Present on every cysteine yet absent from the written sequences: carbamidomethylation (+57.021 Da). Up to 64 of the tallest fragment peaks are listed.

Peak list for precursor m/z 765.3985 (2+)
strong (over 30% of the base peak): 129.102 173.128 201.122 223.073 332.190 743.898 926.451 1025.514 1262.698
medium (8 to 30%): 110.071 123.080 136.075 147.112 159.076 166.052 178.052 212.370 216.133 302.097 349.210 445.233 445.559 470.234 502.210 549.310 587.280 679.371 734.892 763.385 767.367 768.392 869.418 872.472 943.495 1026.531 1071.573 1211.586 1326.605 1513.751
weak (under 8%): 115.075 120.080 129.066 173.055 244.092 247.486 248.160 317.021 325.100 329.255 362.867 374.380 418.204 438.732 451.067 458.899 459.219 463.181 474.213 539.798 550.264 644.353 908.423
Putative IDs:
* [Carbamyl]-EASKQADVNLVNAK	0.85
Mods: carbamylation on the N-terminus
Precursor error: -1.4 ppm
Share of listed intensity explained: 23%
Cleavages seen: 8 of 13
Precursor neutral mass: 1528.782 Da
Peak labels:
m/z 147.11: y1
m/z 332.19: y3
m/z 872.47: y8
m/z 1071.57: y10
m/z 679.37: y13²⁺
m/z 173.06: b1
m/z 244.09: b2
m/z 459.22: b4
m/z 587.28: b5
m/z 550.26: b10²⁺
m/z 129.10: y1-H2O
m/z 201.12: y2-NH3

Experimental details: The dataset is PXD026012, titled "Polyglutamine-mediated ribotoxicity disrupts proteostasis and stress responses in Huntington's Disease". Species listed for the study: Homo sapiens and Mus musculus. The sample: method: HCD, Orbitrap MS/MS peak list (MaxQuant). Enzyme: trypsin. Charge deconvolution was applied to those fragments whose charge was readable.